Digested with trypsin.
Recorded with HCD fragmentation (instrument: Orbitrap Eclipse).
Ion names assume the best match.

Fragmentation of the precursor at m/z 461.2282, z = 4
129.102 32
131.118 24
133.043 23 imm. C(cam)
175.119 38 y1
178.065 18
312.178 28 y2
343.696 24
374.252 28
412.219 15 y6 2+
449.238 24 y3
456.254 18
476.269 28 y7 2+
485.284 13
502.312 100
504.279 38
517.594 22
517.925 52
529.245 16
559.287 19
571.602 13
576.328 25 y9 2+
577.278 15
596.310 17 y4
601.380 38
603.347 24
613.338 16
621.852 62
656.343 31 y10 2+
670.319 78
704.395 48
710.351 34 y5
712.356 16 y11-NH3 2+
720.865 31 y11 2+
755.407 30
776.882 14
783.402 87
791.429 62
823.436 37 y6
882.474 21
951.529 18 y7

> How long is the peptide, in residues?
A total of 14 residues.

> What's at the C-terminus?
R = arginine.

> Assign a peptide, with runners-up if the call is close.
LC[+57.0215]QEC[+57.0215]SIKLNFHHR
Confidence: 0.99
Probable co-eluting peptide: MSTVSELR (2+), giving y4 504.279, y5 603.347, y6 704.395, y7 791.429